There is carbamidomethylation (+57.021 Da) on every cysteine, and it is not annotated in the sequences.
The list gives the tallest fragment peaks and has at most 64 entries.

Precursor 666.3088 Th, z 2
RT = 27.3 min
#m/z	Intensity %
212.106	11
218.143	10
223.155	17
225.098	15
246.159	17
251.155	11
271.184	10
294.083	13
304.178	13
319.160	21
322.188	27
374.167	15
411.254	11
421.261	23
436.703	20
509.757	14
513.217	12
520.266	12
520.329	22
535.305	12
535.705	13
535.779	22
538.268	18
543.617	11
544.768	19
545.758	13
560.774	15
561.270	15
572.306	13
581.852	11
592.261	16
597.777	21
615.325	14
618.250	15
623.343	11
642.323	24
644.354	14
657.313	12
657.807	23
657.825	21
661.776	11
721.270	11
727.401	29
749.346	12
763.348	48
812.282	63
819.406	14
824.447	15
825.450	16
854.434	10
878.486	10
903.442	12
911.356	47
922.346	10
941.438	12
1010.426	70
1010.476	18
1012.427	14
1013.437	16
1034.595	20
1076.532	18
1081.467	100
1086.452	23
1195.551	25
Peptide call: HLAVVCCMDAR
P(correct): 0.99
Close rivals: none close
Chemical formula: C53H90N18O16S3; Monoisotopic mass: 1330.5944 Da; Share of listed intensity explained: 36%; Neutral mass: 1330.603 Da
Assigned peaks: 223.155 -> a(2), 246.159 -> y(2), 251.155 -> b(2), 304.178 -> b(3)-H2O, 322.188 -> b(3), 421.261 -> b(4), 520.329 -> b(5), 597.777 -> y(10)^2, 812.282 -> y(6), 911.356 -> y(7), 1010.426 -> y(8), 1081.467 -> y(9), 1086.452 -> b(9)

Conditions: The material is from Adineta vaga. Sample details: material: whole animal soluble protein extract. The peptides result from digestion with trypsin. MS instrument: timsTOF Pro.